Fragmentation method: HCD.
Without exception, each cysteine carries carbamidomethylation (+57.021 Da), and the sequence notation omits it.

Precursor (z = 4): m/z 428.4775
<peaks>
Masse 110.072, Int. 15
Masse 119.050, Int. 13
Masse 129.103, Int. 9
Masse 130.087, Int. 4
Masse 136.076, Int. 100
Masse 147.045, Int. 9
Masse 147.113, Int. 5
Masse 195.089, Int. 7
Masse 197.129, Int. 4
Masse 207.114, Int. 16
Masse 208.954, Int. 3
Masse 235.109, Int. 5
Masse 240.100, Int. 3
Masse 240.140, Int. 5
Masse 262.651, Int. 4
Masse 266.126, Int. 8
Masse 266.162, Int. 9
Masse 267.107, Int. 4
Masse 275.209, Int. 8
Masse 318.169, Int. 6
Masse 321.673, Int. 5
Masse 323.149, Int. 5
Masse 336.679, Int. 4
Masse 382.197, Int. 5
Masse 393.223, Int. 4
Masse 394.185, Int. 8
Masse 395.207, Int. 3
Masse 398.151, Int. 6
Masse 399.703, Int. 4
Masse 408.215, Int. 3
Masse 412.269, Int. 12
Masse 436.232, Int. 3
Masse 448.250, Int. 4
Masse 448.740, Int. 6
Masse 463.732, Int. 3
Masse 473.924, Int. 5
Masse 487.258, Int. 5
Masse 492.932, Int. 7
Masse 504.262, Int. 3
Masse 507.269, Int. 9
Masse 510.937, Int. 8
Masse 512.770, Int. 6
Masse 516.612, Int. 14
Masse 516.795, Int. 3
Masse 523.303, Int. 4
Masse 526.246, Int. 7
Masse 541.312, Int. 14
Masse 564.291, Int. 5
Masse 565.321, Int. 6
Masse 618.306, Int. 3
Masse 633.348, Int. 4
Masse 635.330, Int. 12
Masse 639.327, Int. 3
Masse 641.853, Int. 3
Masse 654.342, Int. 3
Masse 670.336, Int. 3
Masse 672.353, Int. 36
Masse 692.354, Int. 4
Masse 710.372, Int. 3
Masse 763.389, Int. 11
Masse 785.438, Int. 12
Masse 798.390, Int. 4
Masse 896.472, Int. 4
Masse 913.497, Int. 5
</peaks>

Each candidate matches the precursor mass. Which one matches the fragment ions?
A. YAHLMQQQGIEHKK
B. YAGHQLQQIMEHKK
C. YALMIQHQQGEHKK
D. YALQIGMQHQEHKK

Chosen: B (YAGHQLQQIMEHKK). Series b and y, matched ions: 7 for A, 18 for B, 7 for C and 7 for D.

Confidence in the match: 0.99
Ion assignments: y1 at 147.113, y2 at 275.209, y3 at 412.269, y4 at 541.312, y5 at 672.353, y5(2+) at 336.679, y6 at 785.438, y6(2+) at 393.223, y7 at 913.497, y10(2+) at 641.853, y11(3+) at 473.924, y12(3+) at 492.932, y13(3+) at 516.612, b2 at 235.109, b6 at 670.336, b7 at 798.390, b7(2+) at 399.703, b8(2+) at 463.732, y1-H2O at 129.103, y1-NH3 at 130.087, y4-H2O at 523.303, y5-H2O at 654.342, y7-NH3 at 896.472, y7-H2O(2+) at 448.250, y7-NH3(2+) at 448.740, y8-NH3(2+) at 512.770, a2 at 207.114, int GH at 195.089, int HQ at 266.126, int HK at 266.162, int GHQ at 323.149, int AGHQ at 394.185, int EHK at 395.207, int MEH at 398.151, int GHQL at 436.232, int HQLQ at 507.269, int MEHK at 526.246, immonium H at 110.072, immonium Y at 136.076